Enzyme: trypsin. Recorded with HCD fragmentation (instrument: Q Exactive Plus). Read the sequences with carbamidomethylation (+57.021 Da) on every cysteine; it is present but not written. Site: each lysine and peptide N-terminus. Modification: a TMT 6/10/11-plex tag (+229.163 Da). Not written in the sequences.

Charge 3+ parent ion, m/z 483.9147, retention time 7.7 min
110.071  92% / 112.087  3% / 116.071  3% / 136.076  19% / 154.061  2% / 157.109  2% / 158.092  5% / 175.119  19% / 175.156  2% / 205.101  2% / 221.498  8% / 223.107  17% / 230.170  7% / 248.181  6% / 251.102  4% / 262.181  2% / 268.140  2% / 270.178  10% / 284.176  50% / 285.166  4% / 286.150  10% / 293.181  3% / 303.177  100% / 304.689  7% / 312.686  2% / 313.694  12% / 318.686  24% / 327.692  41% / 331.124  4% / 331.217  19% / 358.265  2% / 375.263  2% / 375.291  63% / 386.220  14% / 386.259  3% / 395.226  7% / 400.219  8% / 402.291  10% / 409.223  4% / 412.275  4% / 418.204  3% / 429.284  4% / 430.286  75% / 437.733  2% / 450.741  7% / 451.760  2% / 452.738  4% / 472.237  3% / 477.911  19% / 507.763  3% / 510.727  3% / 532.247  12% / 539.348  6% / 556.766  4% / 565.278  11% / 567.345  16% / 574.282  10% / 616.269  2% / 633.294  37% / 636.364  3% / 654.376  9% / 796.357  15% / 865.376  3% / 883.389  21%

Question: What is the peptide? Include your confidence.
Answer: TVHSYTNDQR (confidence 0.99)

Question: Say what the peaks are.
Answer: 110.071: Imm-H, 112.087: Imm-R-NH3, 136.076: Imm-Y, 157.109: y1-H2O, 158.092: y1-NH3, 175.119: y1, 223.107: internal SY-CO, 230.170: whole tag, 251.102: internal SY, 284.176: b3 2+, 285.166: y2-H2O, 286.150: y2-NH3, 303.177: y2, 318.686: b4-H2O 2+, 327.692: b4 2+, 331.124: internal TND, 331.217: b1, 400.219: b5-H2O 2+, 402.291: a2, 409.223: b5 2+, 412.275: b2-H2O, 418.204: y3, 430.286: b2, 450.741: b6-H2O 2+, 477.911: prec-H2O 3+, 507.763: b7-H2O 2+, 510.727: y8 2+, 532.247: y4, 539.348: a3, 565.278: b8-H2O 2+, 567.345: b3, 574.282: b8 2+, 616.269: y5-NH3, 633.294: y5, 636.364: b4-H2O, 654.376: b4, 796.357: y6, 865.376: y7-H2O, 883.389: y7

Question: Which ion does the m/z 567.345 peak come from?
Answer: m/z: 567.345 | Ion: b3 | Description: the first 3 residues (TVH), charge 1+

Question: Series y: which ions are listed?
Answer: y1, y2, y3, y4, y5, y6, y7 and y8.

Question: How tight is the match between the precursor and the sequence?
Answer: Theoretical m/z = 483.9143, thus error = +0.8 ppm.

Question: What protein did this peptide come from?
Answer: Glyceraldehyde-3-phosphate dehydrogenase (gap, A0A6P1ZJK8), residues 180 to 189.